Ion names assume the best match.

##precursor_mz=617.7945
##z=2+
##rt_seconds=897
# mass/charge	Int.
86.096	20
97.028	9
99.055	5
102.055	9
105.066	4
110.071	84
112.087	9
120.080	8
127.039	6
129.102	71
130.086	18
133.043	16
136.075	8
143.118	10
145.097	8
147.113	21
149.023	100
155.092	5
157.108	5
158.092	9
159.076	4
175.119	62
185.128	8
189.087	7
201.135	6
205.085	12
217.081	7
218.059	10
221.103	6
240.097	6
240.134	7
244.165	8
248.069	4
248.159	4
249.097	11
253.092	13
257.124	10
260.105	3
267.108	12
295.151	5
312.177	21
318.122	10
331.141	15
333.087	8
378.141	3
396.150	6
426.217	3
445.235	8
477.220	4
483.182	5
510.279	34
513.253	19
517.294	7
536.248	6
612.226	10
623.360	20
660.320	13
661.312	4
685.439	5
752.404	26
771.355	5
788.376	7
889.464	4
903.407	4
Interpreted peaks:
86.096 → imm(L/I)
102.055 → imm(E)
110.071 → imm(H)
112.087 → imm(R-NH3)
157.108 → y1-H2O
158.092 → y1-NH3
175.119 → y1
189.087 → a2
217.081 → b2
295.151 → y2-NH3
312.177 → y2
378.141 → internal-EEH-H2O
396.150 → internal-EEH
445.235 → y7++
483.182 → b4
510.279 → y4
612.226 → b5
623.360 → y5
752.404 → y6
889.464 → y7
Peptide matches:
1. SEEHELPTHR, probability 99%
Modified residues: none
Calculated mass: 1233.5738 Da
Precursor mass error: +0.5 ppm
Backbone bonds with an ion: 7 of 9
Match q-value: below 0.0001

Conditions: The analysed material came from Schistosoma mansoni. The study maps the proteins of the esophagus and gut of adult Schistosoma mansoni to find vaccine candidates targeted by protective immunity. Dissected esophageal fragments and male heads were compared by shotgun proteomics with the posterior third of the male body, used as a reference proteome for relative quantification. Experimental condition: material: male posterior third (back end); time: adult, 45 days after mouse infection; sex: male. Cleaved with trypsin.